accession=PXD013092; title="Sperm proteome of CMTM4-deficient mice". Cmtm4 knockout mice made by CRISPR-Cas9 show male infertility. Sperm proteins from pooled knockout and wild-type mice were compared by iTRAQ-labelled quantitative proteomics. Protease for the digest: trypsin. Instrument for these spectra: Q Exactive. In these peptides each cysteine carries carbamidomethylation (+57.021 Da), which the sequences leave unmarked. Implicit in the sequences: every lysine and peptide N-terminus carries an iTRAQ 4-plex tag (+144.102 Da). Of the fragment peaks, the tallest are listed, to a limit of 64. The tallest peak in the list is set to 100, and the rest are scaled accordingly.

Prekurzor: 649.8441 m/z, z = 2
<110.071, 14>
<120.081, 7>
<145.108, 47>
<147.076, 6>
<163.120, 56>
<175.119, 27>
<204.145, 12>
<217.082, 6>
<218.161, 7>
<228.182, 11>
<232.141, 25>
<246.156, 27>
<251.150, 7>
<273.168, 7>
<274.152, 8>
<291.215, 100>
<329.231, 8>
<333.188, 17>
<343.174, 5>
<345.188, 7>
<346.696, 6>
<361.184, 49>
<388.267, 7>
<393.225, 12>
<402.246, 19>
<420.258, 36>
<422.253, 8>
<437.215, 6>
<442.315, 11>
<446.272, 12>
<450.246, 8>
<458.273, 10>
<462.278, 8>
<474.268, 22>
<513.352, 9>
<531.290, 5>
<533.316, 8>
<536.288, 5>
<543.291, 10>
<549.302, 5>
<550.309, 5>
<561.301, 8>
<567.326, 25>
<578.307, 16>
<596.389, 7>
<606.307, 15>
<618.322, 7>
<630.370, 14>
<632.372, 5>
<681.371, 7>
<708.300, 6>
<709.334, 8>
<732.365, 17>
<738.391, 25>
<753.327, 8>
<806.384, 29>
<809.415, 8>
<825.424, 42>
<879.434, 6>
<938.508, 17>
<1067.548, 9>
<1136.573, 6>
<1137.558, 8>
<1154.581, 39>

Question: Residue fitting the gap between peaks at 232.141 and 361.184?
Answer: That is a gap of 129.043, so it matches glutamate (E) (residue mass 129.043).

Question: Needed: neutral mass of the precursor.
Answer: Evaluating 2 × (m/z − 1.00728) gives 1297.674 Da.

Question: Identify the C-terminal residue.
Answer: Lysine [K].

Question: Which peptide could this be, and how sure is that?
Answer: SELSGNFEK
Assignment confidence: near certain, 99%

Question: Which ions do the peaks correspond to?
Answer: 120.081 is F immonium; 145.108 is whole tag; 204.145 is a1; 232.141 is b1; 291.215 is y1; 333.188 is a2; 343.174 is b2-H2O; 361.184 is b2; 402.246 is y2-H2O; 420.258 is y2; 446.272 is a3; 474.268 is b3; 543.291 is b4-H2O; 561.301 is b4; 567.326 is y3; 618.322 is b5; 681.371 is y4; 732.365 is b6; 738.391 is y5; 825.424 is y6; 879.434 is b7; 938.508 is y7; 1067.548 is y8

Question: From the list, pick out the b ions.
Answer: b1, b2, b3, b4, b5, b6 and b7.

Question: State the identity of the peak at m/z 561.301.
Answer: m/z 561.301 is b4: the first 4 residues (SELS), charge 1+.

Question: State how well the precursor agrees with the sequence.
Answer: The calculated m/z is 649.8452, so the error is -1.6 ppm.